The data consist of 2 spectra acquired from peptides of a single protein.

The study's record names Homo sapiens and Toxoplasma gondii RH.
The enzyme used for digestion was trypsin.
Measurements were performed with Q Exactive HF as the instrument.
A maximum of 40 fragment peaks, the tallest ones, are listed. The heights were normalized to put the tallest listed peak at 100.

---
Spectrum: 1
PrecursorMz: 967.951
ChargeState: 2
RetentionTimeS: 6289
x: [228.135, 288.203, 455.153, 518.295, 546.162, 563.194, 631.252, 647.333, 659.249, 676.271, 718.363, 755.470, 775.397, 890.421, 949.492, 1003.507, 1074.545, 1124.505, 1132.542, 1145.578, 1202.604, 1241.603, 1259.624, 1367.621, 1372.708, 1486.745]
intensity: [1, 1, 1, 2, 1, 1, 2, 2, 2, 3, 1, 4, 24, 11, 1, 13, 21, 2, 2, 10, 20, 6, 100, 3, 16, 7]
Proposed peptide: SNSC[+57.0215]NIGGAALDGAETELR [99%]
Marked peaks: 228.14 (int(NI)); 288.20 (y2); 518.30 (y4); 546.16 (b5-NH3); 563.19 (b5); 647.33 (y5); 659.25 (b6-NH3); 676.27 (b6); 775.40 (y7); 890.42 (y8); 1003.51 (y9); 1074.55 (y10); 1145.58 (y11); 1202.60 (y12); 1241.60 (y13-H2O); 1259.62 (y13); 1372.71 (y14); 1486.75 (y15)

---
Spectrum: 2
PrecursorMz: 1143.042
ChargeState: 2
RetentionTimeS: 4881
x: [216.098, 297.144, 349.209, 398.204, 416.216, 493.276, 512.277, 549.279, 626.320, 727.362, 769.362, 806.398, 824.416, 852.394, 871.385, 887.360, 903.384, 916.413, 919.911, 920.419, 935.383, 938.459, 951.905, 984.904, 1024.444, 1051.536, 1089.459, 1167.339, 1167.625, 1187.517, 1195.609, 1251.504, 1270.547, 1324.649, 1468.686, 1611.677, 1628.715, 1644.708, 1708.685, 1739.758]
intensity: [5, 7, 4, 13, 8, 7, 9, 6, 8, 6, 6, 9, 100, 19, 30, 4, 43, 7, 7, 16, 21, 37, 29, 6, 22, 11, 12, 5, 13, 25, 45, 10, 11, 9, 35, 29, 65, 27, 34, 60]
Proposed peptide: NTVTLQC[+57.0215]GSEGSLNPTNYTTK [99%]
Marked peaks: 216.10 (b2); 349.21 (y3); 398.20 (b4-H2O); 416.22 (b4); 512.28 (y4); 626.32 (y5); 727.36 (y6); 806.40 (y7-H2O); 824.42 (y7); 938.46 (y8); 1051.54 (y9); 1195.61 (y11); 1324.65 (y12); 1468.69 (y14); 1611.68 (y15-NH3); 1628.72 (y15); 1739.76 (y16-NH3)

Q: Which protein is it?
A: SAG-related sequence SRS15C (TGRH88_006880, A0A7J6KD60, Toxoplasma gondii).

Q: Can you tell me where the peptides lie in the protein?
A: SNSCNIGGAALDGAETELR (131-149), NTVTLQCGSEGSLNPTNYTTK (257-277).

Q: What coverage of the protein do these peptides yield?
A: They account for 40 of the protein's 401 residues (10%).